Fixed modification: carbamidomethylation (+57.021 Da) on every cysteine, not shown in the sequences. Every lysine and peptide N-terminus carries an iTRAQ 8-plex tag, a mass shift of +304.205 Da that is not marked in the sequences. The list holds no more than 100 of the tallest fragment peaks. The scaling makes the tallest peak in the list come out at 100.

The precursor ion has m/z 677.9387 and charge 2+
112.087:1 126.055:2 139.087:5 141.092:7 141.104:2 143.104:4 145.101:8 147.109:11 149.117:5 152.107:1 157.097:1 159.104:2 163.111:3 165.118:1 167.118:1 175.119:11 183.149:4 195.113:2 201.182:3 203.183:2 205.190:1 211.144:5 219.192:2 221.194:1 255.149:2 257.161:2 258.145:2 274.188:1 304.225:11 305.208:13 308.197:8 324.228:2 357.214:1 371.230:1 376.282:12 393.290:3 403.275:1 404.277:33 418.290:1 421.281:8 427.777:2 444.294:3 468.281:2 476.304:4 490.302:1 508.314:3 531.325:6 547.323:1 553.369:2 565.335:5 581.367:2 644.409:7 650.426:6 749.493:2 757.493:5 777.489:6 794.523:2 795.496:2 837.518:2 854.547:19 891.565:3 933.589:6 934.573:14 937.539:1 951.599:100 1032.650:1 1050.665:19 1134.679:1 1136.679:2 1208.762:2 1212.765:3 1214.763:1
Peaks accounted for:
112.09: R-NH3 immonium
167.12: int. PP-CO
175.12: y1
183.15: int. PL-CO
195.11: int. PP
211.14: int. PL
257.16: y2-NH3
258.15: int. ISG
274.19: y2
308.20: int. PPL
324.23: int. PLI
357.21: int. SGIV
371.23: int. LISG
376.28: a1
404.28: b1
421.28: int. PPLI
427.78: y8^2+
444.29: y4
468.28: int. PLISG
476.30: y9^2+
508.31: int. PPLIS
531.33: y5
565.34: int. PPLISG
581.37: int. PLISGI
644.41: y6
757.49: y7
837.52: y8-NH3
854.55: y8
933.59: y9-H2O
934.57: y9-NH3
951.60: y9
First choice: VPPLISGIVR, 99%
Precursor error: -1.6 ppm
Backbone bonds with an ion: 8 of 9
Source protein: Glutathione S-transferase omega (LOC102190016, A0A452E5X4)
Taxon: Capra hircus
Observed mass: 1353.863 Da
Stretches of unproven order: G7-I8

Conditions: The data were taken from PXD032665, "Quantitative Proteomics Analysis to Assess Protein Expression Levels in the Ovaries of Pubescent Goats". Organism: Capra hircus. Digest: trypsin. Instrument used: Q Exactive HF.